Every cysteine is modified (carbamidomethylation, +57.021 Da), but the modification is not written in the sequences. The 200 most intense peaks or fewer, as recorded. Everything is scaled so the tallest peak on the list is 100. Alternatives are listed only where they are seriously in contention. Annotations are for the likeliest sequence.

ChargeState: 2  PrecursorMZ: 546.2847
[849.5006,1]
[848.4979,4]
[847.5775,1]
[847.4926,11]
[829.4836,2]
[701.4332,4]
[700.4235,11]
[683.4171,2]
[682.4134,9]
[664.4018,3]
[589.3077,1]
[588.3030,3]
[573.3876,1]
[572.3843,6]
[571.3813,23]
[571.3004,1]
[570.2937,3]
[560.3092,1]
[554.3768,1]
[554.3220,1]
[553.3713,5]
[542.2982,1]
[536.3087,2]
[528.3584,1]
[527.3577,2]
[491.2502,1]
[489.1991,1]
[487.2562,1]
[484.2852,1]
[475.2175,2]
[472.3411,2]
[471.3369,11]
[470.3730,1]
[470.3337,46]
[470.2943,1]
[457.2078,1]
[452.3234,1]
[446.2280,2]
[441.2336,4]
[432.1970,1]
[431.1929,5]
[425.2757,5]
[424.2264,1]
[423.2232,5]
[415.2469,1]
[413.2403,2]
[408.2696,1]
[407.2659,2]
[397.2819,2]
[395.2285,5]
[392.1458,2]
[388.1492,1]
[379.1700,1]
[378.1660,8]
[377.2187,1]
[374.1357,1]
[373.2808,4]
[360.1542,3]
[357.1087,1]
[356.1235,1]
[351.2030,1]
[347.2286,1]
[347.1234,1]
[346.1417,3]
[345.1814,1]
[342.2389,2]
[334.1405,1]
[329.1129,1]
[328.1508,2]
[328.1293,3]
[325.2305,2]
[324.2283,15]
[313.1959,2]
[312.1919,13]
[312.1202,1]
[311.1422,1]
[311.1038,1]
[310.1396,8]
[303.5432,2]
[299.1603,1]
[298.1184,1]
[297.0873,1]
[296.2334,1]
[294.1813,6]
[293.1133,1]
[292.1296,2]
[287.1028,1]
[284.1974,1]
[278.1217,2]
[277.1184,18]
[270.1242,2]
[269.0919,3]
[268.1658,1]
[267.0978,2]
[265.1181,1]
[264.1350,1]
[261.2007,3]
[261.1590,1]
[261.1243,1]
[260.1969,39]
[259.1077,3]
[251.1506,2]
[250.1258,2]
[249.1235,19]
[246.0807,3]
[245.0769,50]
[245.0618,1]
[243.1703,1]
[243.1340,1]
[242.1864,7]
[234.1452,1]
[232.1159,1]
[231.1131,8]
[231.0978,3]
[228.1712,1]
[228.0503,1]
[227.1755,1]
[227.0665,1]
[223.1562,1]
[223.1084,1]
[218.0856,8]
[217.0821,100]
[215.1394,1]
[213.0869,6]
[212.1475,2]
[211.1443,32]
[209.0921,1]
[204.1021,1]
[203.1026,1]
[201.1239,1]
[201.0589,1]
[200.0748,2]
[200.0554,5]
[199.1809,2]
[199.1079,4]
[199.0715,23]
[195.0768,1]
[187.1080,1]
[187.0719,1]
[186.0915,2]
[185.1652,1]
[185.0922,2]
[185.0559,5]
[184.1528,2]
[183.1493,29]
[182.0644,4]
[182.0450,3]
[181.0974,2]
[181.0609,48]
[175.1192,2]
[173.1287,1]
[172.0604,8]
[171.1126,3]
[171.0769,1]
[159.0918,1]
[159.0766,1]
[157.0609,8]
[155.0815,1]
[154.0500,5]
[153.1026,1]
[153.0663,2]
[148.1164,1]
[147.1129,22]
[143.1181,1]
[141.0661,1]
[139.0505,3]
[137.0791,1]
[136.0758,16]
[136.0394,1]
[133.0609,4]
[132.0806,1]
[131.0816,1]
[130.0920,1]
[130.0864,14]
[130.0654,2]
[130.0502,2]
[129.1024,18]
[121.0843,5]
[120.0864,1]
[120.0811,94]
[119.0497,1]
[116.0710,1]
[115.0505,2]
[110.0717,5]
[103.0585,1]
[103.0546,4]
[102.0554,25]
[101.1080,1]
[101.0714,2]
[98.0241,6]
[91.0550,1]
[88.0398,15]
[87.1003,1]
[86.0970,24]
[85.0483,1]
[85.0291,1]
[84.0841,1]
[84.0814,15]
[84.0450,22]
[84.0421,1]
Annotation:
217.08: a2
120.08: F immonium
245.08: b2
470.33: y4
260.20: y2
211.14: internal PI
183.15: internal PI-28
102.06: E immonium
86.10: L/I immonium
571.38: y5
147.11: y1
84.05: E-18 immonium
249.12: internal EF-28
129.10: y1-18
277.12: internal EF
88.04: a1
84.08: K-17 immonium
324.23: internal PIL
130.09: y1-17
312.19: internal TPI
471.34: y4 isotope
700.42: y6
847.49: y7
682.41: y6-18
310.14: internal ETP-18
218.09: a2 isotope
378.17: internal FET
242.19: y2-18
294.18: internal TPI-18
213.09: internal ET-18
572.38: y5 isotope
425.28: internal TPIL
121.08: F immonium isotope
553.37: y5-18
848.50: y7 isotope
373.28: y3
701.43: y6 isotope
199.11: internal TP
441.23: internal ETPI
261.20: y2 isotope
246.08: b2 isotope
259.11: internal EF-18
360.15: internal FET-18
171.11: internal TP-28
231.10: internal ET
250.13: internal EF-28 isotope
212.15: internal PI isotope
181.10: internal TP-18
328.15: internal ETP
278.12: internal EF isotope
313.20: internal TPI isotope
184.15: internal PI-28 isotope
829.48: y7-18
392.15: b3
683.42: y6-18 isotope
325.23: internal PIL isotope
472.34: y4 2nd isotope
199.18: internal IL-28
475.22: internal FETP
379.17: internal FET isotope
452.32: y4-18
374.14: b3-18
554.38: y5-18 isotope
148.12: y1 isotope
227.18: internal IL
849.50: y7 2nd isotope
87.10: L/I immonium isotope
573.39: y5 2nd isotope
103.06: E immonium isotope
203.10: internal ET-28
243.17: y2-17
227.07: b2-18
311.14: internal ETP-18 isotope
415.25: y7-18^2
101.11: K immonium
Interpretation: DEFETPILK (very strong)
PTMs: none | Precursor error: +0.2 ppm | Explained intensity: 72% | Bonds covered: 7 of 8 | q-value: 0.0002

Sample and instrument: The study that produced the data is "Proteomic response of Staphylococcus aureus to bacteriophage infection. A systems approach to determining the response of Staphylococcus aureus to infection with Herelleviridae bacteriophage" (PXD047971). Taxon: Staphylococcus aureus. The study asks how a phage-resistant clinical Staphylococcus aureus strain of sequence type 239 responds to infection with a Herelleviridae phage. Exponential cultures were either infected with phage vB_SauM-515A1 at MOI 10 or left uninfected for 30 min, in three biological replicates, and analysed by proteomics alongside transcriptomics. Conditions of this sample: strain: SA191REV (sequence type 239); material: cells; medium: LB. Proteins were cut into peptides with trypsin. Instrument of acquisition: Q Exactive HF.